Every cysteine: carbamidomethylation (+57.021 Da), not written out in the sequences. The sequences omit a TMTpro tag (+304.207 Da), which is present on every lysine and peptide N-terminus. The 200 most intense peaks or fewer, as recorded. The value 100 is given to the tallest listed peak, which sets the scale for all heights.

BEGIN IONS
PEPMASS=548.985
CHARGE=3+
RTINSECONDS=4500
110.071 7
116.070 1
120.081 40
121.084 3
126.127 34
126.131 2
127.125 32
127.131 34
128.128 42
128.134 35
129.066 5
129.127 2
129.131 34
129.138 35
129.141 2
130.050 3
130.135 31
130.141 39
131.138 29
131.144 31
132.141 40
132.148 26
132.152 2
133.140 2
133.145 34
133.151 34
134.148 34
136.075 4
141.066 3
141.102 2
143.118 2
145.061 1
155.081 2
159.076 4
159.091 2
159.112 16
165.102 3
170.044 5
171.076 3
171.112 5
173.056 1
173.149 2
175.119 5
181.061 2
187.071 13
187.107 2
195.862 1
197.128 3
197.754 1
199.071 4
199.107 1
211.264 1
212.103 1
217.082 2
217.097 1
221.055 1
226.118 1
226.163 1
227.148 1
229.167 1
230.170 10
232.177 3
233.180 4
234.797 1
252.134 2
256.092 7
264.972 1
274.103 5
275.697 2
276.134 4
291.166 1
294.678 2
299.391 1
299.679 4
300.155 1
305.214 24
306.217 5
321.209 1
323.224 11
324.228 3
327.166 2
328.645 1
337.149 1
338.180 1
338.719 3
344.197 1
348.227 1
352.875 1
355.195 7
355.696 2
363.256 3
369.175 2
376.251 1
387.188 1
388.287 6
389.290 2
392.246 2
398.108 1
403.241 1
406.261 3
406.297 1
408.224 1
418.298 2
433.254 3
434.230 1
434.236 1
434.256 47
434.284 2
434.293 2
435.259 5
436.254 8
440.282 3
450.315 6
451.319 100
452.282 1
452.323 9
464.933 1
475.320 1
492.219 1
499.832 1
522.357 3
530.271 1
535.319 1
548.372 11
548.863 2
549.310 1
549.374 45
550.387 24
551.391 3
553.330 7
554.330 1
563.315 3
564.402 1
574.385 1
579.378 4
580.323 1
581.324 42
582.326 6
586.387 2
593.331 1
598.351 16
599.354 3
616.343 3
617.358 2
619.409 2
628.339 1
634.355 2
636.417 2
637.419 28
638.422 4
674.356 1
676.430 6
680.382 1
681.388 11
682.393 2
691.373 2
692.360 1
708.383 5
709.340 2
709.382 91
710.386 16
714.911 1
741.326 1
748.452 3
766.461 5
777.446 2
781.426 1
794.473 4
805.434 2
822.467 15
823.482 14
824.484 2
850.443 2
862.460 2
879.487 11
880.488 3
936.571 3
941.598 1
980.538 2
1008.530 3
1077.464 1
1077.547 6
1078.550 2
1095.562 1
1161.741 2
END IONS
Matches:
1. EFQLGESVK (prob. 99%)
PTMs: only the fixed ones
Molecular formula: C62[13C]14H123N13[15N]4O22
Monoisotopic mass: 1643.9380 Da
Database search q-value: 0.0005
Annotation:
mz,ion
120.081,F immonium
121.084,F immonium M+1
126.127,reporter ion
126.131,reporter ion
127.125,reporter ion
127.131,reporter ion
128.128,reporter ion
128.134,reporter ion
129.127,reporter ion
129.131,reporter ion
129.138,reporter ion
129.141,reporter ion
130.135,reporter ion
130.141,reporter ion
131.138,reporter ion
131.144,reporter ion
132.141,reporter ion
132.148,reporter ion
132.152,reporter ion
133.140,reporter ion
133.145,reporter ion
133.151,reporter ion
134.148,reporter ion
143.118,internal LG-CO
159.076,internal GE-CO
159.112,internal SV-CO
171.112,internal LG
187.071,internal GE
187.107,internal SV
199.071,internal ES-H2O
217.082,internal ES
226.163,y1^2
256.092,internal GES-H2O
274.103,internal GES
275.697,y2^2
276.134,internal FQ
300.155,internal LGE
305.214,tag ion
306.217,tag ion M+1
387.188,internal LGES
403.241,y5-H2O^2
406.261,a1
434.256,b1
434.293,y1-NH3
435.259,b1 M+1
451.319,y1
452.323,y1 M+1
553.330,a2
554.330,a2 M+1
563.315,b2-H2O
581.324,b2
582.326,b2 M+1
619.409,y3-H2O
637.419,y3
638.422,y3 M+1
681.388,a3
682.393,a3 M+1
691.373,b3-H2O
692.360,b3-NH3
709.382,b3
710.386,b3 M+1
748.452,y4-H2O
766.461,y4
794.473,a4
805.434,b4-NH3
822.467,b4
823.482,y5
824.484,y5 M+1
862.460,b5-NH3
879.487,b5
880.488,b5 M+1
936.571,y6
980.538,a6
1008.530,b6
1077.547,b7-H2O
1078.550,b7-H2O M+1
1095.562,b7

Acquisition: The sample was taken from Homo sapiens. The peptides result from digestion with trypsin. Instrument = Orbitrap Exploris 480; fragmentation = HCD.